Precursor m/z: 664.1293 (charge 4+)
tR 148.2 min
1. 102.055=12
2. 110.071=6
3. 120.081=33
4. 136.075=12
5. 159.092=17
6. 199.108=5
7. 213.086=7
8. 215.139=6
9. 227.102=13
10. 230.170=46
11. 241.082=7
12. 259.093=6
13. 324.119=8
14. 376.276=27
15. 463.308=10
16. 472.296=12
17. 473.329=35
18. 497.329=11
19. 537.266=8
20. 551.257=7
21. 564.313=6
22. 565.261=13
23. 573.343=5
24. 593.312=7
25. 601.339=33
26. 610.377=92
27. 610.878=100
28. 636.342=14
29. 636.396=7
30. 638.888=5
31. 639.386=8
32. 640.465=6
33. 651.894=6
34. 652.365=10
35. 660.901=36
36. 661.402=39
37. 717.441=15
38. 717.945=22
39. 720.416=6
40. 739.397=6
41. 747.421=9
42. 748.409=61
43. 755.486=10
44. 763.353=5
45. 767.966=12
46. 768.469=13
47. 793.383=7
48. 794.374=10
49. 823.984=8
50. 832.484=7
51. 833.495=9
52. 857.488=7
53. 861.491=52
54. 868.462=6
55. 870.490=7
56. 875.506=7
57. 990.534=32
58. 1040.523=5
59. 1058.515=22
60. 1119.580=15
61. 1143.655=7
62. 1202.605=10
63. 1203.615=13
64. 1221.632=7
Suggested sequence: (tmt)-IEEFLEETLTPEK(tmt)YPK(tmt)
Match confidence: 0.99
Elemental formula: C115[13C]12H200N21[15N]3O36 | Monoisotopic mass: 2652.4871 Da | Precursor error: +0.4 ppm | Explained intensity: 77% | Backbone bonds with an ion: 13 of 15 | Organism: Felis catus | Order not shown by the fragments: I1-E2, P11-E12
Fragment matches: 102.055 -> immonium E | 120.081 -> immonium F | 136.075 -> immonium Y | 199.108 -> TP internal | 215.139 -> TL internal | 227.102 -> PE internal | 230.170 -> whole tag | 241.082 -> EE-H2O internal | 259.093 -> EE internal | 376.276 -> y1+ | 472.296 -> b2+ | 473.329 -> y2+ | 497.329 -> y4++ | 573.343 -> a3+ | 601.339 -> b3+ | 610.377 -> y6++ | 610.878 -> y6++ isotope | 636.396 -> y3+ | 651.894 -> y7-H2O++ | 660.901 -> y7++ | 661.402 -> y7++ isotope | 717.441 -> y8++ | 717.945 -> y8++ isotope | 720.416 -> a4+ | 747.421 -> PEK(tmt)Y internal | 748.409 -> b4+ | 767.966 -> y9++ | 768.469 -> y9++ isotope | 832.484 -> y10++ | 833.495 -> a5+ | 861.491 -> b5+ | 990.534 -> b6+ | 1119.580 -> b7+ | 1202.605 -> b8-H2O+ | 1203.615 -> b8-H2O+ isotope

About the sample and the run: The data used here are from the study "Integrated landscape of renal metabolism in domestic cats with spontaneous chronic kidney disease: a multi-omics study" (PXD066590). Source organism: Felis catus. The sample: material: kidney medulla. For digestion, trypsin was used. Instrument | Orbitrap Fusion Lumos.